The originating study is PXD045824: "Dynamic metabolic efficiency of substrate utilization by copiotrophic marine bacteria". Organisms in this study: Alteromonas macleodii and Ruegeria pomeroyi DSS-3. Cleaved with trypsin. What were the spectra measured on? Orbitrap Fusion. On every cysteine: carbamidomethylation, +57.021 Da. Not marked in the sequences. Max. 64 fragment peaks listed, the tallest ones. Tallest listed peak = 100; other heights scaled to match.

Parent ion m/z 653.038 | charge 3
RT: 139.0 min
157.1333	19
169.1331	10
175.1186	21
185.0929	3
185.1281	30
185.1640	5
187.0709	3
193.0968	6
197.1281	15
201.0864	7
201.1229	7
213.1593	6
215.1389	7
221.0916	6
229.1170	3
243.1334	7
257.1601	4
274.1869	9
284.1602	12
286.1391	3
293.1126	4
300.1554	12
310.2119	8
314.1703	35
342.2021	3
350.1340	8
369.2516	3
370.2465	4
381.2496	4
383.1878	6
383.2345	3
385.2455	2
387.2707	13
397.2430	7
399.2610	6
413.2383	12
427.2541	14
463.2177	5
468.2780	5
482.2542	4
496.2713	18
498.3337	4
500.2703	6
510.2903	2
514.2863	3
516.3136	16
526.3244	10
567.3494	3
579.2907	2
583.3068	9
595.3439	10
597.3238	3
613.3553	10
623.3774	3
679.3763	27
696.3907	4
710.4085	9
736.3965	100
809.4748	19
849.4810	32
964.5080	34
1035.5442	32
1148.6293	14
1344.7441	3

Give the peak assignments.
157.1333 [a2]; 169.1331 [int. PV-CO]; 175.1186 [y1]; 185.0929 [int. SP]; 185.1281 [b2]; 185.1640 [int. IV-CO]; 187.0709 [int. AD]; 193.0968 [int. GY-CO]; 197.1281 [int. PV]; 201.0864 [int. AE]; 201.1229 [int. DL-CO]; 213.1593 [int. IV]; 215.1389 [int. EI-CO]; 221.0916 [int. GY]; 229.1170 [int. DL]; 243.1334 [int. EI]; 257.1601 [y2-NH3]; 274.1869 [y2]; 284.1602 [int. VSP]; 286.1391 [int. DLG]; 293.1126 [int. YE]; 300.1554 [int. IAD]; 310.2119 [int. PVI]; 314.1703 [b3]; 342.2021 [int. EIV]; 350.1340 [int. GYE]; 370.2465 [y3-NH3]; 381.2496 [int. PVIA]; 387.2707 [y3]; 397.2430 [int. IVSP]; 399.2610 [a4]; 413.2383 [int. AEIV]; 427.2541 [b4]; 463.2177 [int. LGYE]; 516.3136 [y4]; 526.3244 [b5]; 595.3439 [b6-H2O]; 613.3553 [b6]; 679.3763 [y5]; 710.4085 [b7]; 736.3965 [y6]; 809.4748 [b8]; 849.4810 [y7]; 964.5080 [y8]; 1035.5442 [y9]; 1148.6293 [y10]; 1344.7441 [y12]

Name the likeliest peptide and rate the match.
LAEIVSPVIADLGYELVR - firm, 99%

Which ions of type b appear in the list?
b2, b3, b4, b5, b6, b7 and b8.

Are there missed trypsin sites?
It has none.

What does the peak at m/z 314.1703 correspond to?
m/z 314.1703 = b3; the first 3 residues (LAE), charge 1+.